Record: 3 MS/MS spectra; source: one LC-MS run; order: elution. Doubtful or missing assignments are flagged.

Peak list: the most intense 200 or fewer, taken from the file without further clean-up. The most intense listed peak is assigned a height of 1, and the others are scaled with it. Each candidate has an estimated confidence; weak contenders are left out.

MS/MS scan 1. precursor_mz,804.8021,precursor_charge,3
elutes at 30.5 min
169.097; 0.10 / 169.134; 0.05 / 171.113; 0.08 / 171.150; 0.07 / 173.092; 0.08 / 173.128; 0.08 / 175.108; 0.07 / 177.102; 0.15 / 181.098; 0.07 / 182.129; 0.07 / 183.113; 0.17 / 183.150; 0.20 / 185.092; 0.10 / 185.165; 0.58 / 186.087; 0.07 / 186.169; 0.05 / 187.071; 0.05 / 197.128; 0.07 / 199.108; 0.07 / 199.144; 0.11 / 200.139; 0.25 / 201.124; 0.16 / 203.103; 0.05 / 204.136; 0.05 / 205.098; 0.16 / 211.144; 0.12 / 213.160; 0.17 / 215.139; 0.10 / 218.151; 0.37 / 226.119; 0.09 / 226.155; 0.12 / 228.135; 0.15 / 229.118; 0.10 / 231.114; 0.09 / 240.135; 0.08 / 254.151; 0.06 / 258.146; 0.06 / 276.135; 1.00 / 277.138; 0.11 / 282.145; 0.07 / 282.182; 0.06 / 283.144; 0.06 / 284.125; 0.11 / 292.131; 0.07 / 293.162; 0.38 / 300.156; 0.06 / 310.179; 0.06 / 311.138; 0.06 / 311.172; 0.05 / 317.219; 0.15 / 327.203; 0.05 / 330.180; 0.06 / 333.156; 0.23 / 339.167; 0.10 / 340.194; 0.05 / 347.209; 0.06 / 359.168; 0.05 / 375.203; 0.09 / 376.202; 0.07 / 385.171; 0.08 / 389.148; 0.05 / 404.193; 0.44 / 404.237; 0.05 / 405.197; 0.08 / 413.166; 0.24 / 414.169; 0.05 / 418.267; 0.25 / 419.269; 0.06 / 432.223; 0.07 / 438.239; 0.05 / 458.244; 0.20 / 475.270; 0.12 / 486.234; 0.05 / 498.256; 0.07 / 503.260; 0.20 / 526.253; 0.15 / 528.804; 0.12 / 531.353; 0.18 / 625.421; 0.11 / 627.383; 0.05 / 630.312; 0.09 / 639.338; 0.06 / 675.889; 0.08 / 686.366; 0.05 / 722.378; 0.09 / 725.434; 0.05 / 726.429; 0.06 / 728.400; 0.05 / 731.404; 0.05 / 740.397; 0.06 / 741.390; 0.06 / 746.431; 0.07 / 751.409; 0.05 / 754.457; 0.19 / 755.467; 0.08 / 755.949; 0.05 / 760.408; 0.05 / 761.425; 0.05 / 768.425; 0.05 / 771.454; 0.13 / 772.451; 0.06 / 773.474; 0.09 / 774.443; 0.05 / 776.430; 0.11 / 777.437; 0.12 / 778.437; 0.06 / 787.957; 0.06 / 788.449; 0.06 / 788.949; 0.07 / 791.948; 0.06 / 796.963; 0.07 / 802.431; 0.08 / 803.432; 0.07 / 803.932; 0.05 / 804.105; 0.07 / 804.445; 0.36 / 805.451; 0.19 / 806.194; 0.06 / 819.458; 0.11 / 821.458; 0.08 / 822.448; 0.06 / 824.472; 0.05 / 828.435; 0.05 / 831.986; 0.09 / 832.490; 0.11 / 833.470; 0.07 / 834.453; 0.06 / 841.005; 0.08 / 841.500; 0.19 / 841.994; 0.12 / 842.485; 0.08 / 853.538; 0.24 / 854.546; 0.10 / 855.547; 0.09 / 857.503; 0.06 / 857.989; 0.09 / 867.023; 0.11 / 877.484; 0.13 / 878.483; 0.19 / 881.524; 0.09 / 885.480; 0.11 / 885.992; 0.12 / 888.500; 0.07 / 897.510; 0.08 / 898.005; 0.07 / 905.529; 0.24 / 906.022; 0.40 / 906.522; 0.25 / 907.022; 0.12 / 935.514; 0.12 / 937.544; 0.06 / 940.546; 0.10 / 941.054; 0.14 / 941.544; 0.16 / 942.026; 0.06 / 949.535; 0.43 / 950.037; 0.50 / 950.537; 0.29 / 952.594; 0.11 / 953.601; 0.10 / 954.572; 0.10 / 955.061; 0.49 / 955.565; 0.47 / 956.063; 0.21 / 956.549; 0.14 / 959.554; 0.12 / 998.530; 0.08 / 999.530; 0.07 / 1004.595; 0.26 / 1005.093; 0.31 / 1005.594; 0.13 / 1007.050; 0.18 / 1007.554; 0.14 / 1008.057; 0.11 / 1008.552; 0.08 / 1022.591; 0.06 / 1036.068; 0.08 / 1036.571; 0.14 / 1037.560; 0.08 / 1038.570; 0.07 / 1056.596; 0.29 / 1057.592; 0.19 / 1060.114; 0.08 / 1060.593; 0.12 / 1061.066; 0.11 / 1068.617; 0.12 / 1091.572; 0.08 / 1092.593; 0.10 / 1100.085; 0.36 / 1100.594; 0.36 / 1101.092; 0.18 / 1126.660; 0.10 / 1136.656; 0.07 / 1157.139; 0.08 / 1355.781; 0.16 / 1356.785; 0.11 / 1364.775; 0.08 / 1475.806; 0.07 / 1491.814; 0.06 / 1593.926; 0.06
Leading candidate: AGFQVVEAVRLGKPADEILTVAK with an M+1 precursor
Confidence: very high, 99%
PTMs: none
Molecular formula: C109H183N29O32
Backbone bonds with an ion: 13 of 22
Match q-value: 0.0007
Interpreted peaks:
218.151 → y2
317.219 → y3
418.267 → y4
531.353 → y5
773.474 → y7
888.500 → y8
1056.596 → y10
528.804 → y10^2
755.949 → y14^2
841.005 → y16^2
905.529 → y17^2
955.061 → y18^2
1004.595 → y19^2
1068.617 → y20^2
276.135 → b3
404.193 → b4
503.260 → b5
1355.781 → b13
200.139 → y2-18
201.124 → y2-17
832.490 → y16-17^2
1060.114 → y20-17^2
486.234 → b5-17
475.270 → a5
282.145 → internal VEA-18
284.125 → internal PAD
300.156 → internal VEA
327.203 → internal QVV
333.156 → internal GFQ
375.203 → internal FQV
413.166 → internal PADE
432.223 → internal GFQV
526.253 → internal PADEI
639.338 → internal PADEIL
277.138 → b3 isotope
405.197 → b4 isotope
414.169 → internal PADE isotope
419.269 → y4 isotope
841.500 → y16^2 isotope
841.994 → y16^2 2nd isotope
955.565 → y18^2 isotope
956.063 → y18^2 2nd isotope
1005.093 → y19^2 isotope
1005.594 → y19^2 2nd isotope
1057.592 → y10 isotope
1356.785 → b13 isotope

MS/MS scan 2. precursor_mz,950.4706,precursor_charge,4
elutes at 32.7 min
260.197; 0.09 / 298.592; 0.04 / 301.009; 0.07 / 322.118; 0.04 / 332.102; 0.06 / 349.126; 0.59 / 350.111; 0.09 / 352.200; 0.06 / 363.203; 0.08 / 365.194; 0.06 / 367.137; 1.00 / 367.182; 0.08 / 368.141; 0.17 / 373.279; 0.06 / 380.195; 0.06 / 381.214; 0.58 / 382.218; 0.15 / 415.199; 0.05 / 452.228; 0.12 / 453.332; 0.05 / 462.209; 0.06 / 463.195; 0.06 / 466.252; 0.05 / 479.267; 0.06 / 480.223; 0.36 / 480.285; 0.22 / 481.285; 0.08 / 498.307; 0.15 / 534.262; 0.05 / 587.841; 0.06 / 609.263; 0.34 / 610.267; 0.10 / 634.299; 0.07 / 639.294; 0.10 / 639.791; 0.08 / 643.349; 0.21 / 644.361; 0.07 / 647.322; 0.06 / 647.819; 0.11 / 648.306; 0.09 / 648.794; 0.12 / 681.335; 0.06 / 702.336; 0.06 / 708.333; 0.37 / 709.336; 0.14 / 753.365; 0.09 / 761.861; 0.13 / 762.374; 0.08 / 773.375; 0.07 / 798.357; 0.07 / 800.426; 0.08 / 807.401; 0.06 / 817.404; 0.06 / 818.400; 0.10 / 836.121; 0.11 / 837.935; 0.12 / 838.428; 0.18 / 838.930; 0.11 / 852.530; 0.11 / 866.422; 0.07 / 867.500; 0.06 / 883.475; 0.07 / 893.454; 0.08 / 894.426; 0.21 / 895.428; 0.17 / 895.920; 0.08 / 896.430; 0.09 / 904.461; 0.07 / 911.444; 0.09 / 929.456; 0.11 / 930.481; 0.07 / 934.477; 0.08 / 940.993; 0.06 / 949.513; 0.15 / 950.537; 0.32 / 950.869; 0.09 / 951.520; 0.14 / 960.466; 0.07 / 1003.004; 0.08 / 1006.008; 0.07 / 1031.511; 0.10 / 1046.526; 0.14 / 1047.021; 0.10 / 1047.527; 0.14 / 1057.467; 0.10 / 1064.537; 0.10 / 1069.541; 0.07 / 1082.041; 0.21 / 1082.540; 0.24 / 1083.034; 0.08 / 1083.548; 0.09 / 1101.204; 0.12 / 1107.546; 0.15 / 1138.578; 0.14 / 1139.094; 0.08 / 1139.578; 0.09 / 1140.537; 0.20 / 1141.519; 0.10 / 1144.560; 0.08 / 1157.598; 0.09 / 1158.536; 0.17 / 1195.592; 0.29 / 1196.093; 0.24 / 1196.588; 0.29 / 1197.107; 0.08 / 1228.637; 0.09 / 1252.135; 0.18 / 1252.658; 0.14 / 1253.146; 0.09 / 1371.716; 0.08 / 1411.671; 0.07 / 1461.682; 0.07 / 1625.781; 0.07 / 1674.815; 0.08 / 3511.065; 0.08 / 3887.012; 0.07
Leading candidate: NDHIEVWYTHLNLASSKDNWYRGAQGVYVFSK with an M+1 precursor
Confidence: very high, 99%
PTMs: none
Molecular formula: C174H249N47O50
Backbone bonds with an ion: 17 of 31
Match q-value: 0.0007
Interpreted peaks:
381.214 → y3
480.285 → y4
643.349 → y5
1674.815 → y14
837.935 → y14^2
1003.004 → y17^2
1046.526 → y18^2
1082.041 → y19^2
1138.578 → y20^2
1195.592 → y21^2
1252.135 → y22^2
1144.560 → y29^3
367.137 → b3
480.223 → b4
609.263 → b5
708.333 → b6
894.426 → b7
1057.467 → b8
1158.536 → b9
648.306 → b10^2
761.861 → b12^2
818.400 → b13^2
363.203 → y3-18
349.126 → b3-18
350.111 → b3-17
462.209 → b4-18
463.195 → b4-17
1140.537 → b9-18
1141.519 → b9-17
639.294 → b10-18^2
452.228 → a4
866.422 → a7
352.200 → internal THL
365.194 → internal HLN
380.195 → internal HIE
415.199 → internal EVW
368.141 → b3 isotope
382.218 → y3 isotope
481.285 → y4 isotope
610.267 → b5 isotope
639.791 → b10-18^2 isotope
709.336 → b6 isotope
895.428 → b7 isotope
896.430 → b7 2nd isotope
1047.021 → y18^2 isotope
1047.527 → y18^2 2nd isotope
1082.540 → y19^2 isotope
1083.034 → y19^2 2nd isotope
1196.093 → y21^2 isotope
1196.588 → y21^2 2nd isotope

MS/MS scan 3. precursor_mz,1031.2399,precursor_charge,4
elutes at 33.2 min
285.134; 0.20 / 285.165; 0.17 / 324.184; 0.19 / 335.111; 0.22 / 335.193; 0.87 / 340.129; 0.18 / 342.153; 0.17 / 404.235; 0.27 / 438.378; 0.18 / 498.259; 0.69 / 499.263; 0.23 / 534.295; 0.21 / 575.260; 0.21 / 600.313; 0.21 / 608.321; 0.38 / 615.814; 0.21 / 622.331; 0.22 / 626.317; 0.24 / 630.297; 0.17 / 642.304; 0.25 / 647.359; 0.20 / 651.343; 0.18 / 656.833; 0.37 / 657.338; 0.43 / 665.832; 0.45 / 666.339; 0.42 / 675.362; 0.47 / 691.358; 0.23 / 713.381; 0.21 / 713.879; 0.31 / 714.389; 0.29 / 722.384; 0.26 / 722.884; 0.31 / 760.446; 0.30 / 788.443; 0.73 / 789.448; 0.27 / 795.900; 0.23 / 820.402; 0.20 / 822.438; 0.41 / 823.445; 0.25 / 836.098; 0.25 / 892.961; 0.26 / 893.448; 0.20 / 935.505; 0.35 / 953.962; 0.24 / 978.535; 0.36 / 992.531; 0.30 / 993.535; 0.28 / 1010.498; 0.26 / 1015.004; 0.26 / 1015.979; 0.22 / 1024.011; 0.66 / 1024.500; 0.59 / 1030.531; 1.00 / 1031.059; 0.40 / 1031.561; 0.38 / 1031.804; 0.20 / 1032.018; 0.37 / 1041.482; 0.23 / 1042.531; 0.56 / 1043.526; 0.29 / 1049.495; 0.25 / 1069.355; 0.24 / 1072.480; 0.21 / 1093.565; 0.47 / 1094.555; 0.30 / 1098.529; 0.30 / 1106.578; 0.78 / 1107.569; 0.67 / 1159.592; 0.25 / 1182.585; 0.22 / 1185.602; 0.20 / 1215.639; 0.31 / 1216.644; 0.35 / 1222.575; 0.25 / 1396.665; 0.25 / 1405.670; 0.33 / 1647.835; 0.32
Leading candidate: AGRQYVIFGNHSLFGHFDWANTGYSHDGVM[Oxidation]LQYSTK with an M+2 precursor
Confidence: moderate, 80%
Could also be: AGRQYVIFGNHSLFGHFDWAN[Deamidated]TGYSHDGVM[Oxidation]LQYSTK with an M+1 precursor, very low, 5%
Interpreted peaks for the first candidate:
335.193 → y3
498.259 → y4
626.317 → y5
1042.531 → y9
285.165 → b3
675.362 → b6
788.443 → b7
935.505 → b8
992.531 → b9
1106.578 → b10
622.331 → b11^2
665.832 → b12^2
722.384 → b13^2
795.900 → b14^2
1647.835 → b15
892.961 → b16^2
1024.011 → b18^2
822.438 → y7-64
978.535 → y9-64
1024.500 → y9-18
657.338 → b6-18
656.833 → b12-18^2
713.381 → b13-18^2
713.879 → b13-17^2
1015.004 → b18-18^2
760.446 → a7
285.134 → internal HF
499.263 → y4 isotope
666.339 → b12^2 isotope
722.884 → b13^2 isotope
789.448 → b7 isotope
823.445 → y7-64 isotope
993.535 → b9 isotope
1043.526 → y9 isotope

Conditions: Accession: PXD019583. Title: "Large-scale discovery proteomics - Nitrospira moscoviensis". The biological material was derived from Nitrospira moscoviensis. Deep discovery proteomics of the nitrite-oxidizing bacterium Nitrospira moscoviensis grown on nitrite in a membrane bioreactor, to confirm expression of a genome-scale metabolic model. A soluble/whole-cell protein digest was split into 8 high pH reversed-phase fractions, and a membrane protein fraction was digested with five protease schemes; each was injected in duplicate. Sample details: strain: M-1; genome: NZ_CP011801.1; material: cells; medium: NOB mineral salts medium with nitrite; setting: membrane bioreactor, steady state; extract: membrane protein fraction (DDM solubilised). Proteolytic enzyme: trypsin. Measurements were performed with Q Exactive as the instrument.